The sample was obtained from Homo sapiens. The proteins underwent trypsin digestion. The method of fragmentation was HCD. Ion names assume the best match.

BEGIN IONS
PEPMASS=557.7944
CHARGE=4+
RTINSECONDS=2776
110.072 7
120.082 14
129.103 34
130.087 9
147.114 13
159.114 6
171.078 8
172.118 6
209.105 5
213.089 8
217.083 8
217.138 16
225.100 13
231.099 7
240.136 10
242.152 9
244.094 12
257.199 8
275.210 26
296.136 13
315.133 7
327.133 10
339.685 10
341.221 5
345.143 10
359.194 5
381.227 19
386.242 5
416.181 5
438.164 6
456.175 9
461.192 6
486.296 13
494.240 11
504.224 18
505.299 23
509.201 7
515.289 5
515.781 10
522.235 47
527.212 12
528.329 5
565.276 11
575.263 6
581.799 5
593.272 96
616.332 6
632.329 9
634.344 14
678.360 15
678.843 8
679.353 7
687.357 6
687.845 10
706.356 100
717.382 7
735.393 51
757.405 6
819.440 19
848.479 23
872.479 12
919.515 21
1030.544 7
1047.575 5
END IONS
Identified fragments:
706.36: b7-H2O
593.27: b6-H2O
735.39: y6
522.24: b5-H2O
129.10: y1-H2O
275.21: y2
848.48: y7
505.30: y4
919.52: y8
819.44: b8-H2O
634.34: y5
296.14: int. SHA
147.11: y1
225.10: int. SH
244.09: int. DQ
345.14: int. QTD
515.78: y9-NH3++
327.13: int. QTD-H2O
687.85: y12-NH3++
242.15: int. LQ
130.09: y1-NH3
632.33: y11++
213.09: int. TE-H2O
257.20: y2-H2O
217.08: b2
315.13: int. DQA
1030.54: y9-NH3
231.10: int. TE
110.07: Imm-H
717.38: y6-H2O
461.19: int. TETE
616.33: y5-H2O
687.36: y12-H2O++
416.18: int. TDQA
1047.58: y9
515.29: y9-H2O++
581.80: y10++
359.19: y6-H2O++
209.11: int. HA
386.24: y3-H2O
Proposed sequence: ESVSHAILQTDQALTETEKK
Confidence in the match: confident, 99%
Alternative assignments: n/a
PTMs: none
Elemental formula: C94H158N26O36
Calculated mass: 2227.1332 Da
Share of listed intensity explained: 74%
Protein match: Guanylate-binding protein 5 (GBP5, Q96PP8)
Residues: 467-486
Residues whose order the peaks leave open: E1-S2, V3-Q9, T17-E18